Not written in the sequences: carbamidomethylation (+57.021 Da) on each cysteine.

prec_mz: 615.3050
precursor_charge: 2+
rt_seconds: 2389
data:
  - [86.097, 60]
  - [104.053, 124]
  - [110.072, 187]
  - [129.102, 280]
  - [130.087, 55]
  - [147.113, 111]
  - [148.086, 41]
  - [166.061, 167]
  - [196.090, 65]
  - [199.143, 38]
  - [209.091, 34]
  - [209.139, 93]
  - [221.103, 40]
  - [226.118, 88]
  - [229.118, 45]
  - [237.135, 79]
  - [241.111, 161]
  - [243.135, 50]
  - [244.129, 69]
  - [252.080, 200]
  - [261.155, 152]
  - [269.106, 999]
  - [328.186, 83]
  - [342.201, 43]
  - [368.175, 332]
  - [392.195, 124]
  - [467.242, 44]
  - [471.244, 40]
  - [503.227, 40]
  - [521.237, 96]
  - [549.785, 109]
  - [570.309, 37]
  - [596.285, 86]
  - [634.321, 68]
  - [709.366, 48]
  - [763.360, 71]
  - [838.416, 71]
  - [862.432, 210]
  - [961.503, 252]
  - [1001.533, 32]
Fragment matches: 147.113 y1, 261.155 y2, 392.195 y3, 521.237 y4, 634.321 y5, 763.360 y6, 862.432 y7, 961.503 y8, 549.785 y9 2+, 269.106 b2, 368.175 b3, 467.242 b4, 596.285 b5, 709.366 b6, 838.416 b7, 129.102 y1-H2O, 130.087 y1-NH3, 244.129 y2-NH3, 503.227 y4-H2O, 241.111 a2, 199.143 VV internal, 209.139 HV-CO internal, 229.118 VE internal, 237.135 HV internal, 243.135 EI internal, 328.186 VVE internal, 342.201 VEI internal, 471.244 VEIE internal, 86.097 imm(L/I), 104.053 imm(M), 110.072 imm(H)
Best hit: MHVVEIEMNK
Certainty: 0.99
Chemical formula: C52H88N14O16S2
Monoisotopic mass: 1228.5944 Da
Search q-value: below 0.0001
Protein match: Myosin motor domain-containing protein (DPMN_026642, A0A9D4RDQ0)
Protein positions: 747-756
Taxon: Dreissena polymorpha
Measured neutral mass: 1228.595 Da
Residues whose order the peaks leave open: none

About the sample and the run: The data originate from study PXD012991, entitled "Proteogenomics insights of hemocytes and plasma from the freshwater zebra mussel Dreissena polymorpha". The sample comes from Dreissena polymorpha. The enzyme used for digestion was trypsin. Spectra were acquired on Q Exactive.